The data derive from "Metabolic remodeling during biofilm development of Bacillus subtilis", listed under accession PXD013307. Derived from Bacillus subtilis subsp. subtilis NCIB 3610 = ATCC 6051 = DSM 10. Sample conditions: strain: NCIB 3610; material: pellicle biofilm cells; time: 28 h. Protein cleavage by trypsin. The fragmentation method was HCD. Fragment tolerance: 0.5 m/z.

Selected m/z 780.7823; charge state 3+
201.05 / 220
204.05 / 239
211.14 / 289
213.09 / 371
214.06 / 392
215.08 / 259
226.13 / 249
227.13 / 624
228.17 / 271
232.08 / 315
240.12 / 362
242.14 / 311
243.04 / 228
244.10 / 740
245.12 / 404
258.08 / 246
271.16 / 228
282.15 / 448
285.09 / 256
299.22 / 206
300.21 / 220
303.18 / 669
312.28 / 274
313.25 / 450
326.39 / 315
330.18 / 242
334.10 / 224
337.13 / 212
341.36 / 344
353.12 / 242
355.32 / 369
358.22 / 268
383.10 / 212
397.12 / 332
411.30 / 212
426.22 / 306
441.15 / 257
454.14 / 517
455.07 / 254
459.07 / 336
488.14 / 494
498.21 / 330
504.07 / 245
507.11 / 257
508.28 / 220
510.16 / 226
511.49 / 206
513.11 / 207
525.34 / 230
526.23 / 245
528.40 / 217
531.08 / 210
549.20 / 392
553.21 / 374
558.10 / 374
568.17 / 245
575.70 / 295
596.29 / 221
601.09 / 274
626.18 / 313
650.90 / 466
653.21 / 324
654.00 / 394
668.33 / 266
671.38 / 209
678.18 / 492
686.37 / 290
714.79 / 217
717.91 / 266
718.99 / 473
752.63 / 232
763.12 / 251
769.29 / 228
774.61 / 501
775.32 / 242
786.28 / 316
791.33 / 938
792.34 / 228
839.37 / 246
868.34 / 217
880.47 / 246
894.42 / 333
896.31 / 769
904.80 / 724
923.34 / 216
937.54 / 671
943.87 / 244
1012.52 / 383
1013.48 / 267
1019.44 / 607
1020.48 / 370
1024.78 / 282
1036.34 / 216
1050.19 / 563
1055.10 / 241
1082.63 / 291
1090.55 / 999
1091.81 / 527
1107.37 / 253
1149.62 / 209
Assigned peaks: 549.20 y4+, 678.18 y5+ +E, 791.33 y6+ +L, 1019.44 y8+ +DI, 1090.55 y9+ +A, 650.90 y11++ +PI, 714.79 y12++ +K, 894.42 y15++ +DDE, 943.87 y16++ +V, 1050.19 y18++ +LV, 242.14 b2+ +KI, 355.32 b3+ +L, 454.14 b4+ +V, 553.21 b5+ +V, 668.33 b6+ +D, 626.18 b11++, 718.99 b13++ +AD, 775.32 b14++ +I, 896.31 b16++ +LE, 337.13 b3-H2O+, 214.06 a2+, 792.34 y6+ isotope, 1020.48 y8+ isotope
Assignment: KILVVDDEKPIADILEFNLR
Match confidence: confident
Molecular formula: C107H178N26O32 | Mass error: +6.4 ppm | Matched intensity: 30% | Backbone bonds with an ion: 13 of 19 | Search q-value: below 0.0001 | Neutral mass: 2339.325 Da